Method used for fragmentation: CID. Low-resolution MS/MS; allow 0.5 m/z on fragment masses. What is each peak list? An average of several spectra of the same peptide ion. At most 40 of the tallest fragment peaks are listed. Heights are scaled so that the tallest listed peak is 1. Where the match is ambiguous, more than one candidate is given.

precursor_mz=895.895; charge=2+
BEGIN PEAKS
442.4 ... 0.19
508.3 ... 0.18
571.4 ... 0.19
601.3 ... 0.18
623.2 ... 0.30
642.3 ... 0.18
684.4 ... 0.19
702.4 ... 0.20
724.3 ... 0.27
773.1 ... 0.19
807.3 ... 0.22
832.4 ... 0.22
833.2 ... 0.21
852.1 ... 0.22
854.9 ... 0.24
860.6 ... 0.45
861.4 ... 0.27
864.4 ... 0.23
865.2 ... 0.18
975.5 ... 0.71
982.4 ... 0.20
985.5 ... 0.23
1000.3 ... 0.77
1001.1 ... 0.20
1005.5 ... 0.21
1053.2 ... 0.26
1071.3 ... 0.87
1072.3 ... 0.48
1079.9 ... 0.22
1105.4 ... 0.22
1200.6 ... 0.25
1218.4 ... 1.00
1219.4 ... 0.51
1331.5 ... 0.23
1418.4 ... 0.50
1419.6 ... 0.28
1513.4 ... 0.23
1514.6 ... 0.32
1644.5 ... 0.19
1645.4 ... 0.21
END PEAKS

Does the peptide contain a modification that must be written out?
Yes. Modification entry: oxidation on M10.

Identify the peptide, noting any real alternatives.
STAISLFAEM[Oxidation]TDDDMK, firm, 99%

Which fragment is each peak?
| m/z | ion |
|---|---|
| 508.3 | y4 |
| 623.2 | y5 |
| 702.4 | b7-H2O |
| 724.3 | y6 |
| 1000.3 | y8 |
| 1071.3 | y9 |
| 1072.3 | y9 M+1 |
| 1218.4 | y10 |
| 1219.4 | y10 M+1 |
| 1331.5 | y11 |
| 1418.4 | y12 |
| 1419.6 | y12 M+1 |
| 1514.6 | y13-NH3 |
| 1644.5 | b15 |
| 1645.4 | b15 M+1 |

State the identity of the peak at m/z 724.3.
The m/z 724.3 peak is y6, meaning the last 6 residues (TDDDMK), charge 1+.

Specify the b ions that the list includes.
b15.

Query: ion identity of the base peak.
The ion observed at m/z 1218.4 is y10. It represents the last 10 residues (FAEMTDDDMK), charge 1+.

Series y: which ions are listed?
y4, y5, y6, y8, y9, y10, y11 and y12.